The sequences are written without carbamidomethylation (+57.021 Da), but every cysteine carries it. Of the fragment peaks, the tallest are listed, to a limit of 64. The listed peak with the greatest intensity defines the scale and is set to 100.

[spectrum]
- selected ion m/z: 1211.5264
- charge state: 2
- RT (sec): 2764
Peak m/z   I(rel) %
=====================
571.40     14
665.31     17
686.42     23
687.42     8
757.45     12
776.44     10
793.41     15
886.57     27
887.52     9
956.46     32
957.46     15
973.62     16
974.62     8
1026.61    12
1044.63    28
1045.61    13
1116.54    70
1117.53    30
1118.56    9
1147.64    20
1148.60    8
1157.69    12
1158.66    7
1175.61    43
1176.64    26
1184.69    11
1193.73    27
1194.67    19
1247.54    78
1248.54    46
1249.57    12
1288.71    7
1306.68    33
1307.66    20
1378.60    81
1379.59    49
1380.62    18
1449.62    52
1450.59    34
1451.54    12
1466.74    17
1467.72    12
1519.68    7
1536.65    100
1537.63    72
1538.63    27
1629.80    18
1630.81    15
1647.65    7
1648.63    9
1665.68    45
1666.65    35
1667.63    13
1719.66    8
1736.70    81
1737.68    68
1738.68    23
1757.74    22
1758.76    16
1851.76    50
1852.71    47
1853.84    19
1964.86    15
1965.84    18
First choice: SKELLDAESAMMCYQCEQTK (99%)
Elemental formula: C98H160N26O37S4; Share of listed intensity explained: 88%
Peak identities:
b5 571.40
y5 665.31
b6 686.42
b6 13C 687.42
b7 757.45
y6-NH3 776.44
y6 793.41
b8 886.57
b8 13C 887.52
y7 956.46
y7 13C 957.46
b9 973.62
b9 13C 974.62
b10-H2O 1026.61
b10 1044.63
b10 13C 1045.61
y8 1116.54
y8 13C 1117.53
a11 1147.64
b11-H2O 1157.69
b11 1175.61
b11 13C 1176.64
y9 1247.54
y9 13C 1248.54
b12-H2O 1288.71
b12 1306.68
b12 13C 1307.66
y10 1378.60
y10 13C 1379.59
y11 1449.62
y11 13C 1450.59
b13 1466.74
b13 13C 1467.72
y12-NH3 1519.68
y12 1536.65
y12 13C 1537.63
b14 1629.80
b14 13C 1630.81
y13-H2O 1647.65
y13-NH3 1648.63
y13 1665.68
y13 13C 1666.65
y14-NH3 1719.66
y14 1736.70
y14 13C 1737.68
b15 1757.74
b15 13C 1758.76
y15 1851.76
y15 13C 1852.71
y16 1964.86
y16 13C 1965.84

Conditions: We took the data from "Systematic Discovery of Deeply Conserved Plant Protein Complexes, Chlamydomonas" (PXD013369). The material is from Chlamydomonas reinhardtii. Sample conditions: run type: fraction series; material: whole cells; fraction: 50. enzyme=trypsin. These are CID spectra. Expect fragment mass errors of up to 0.5 m/z.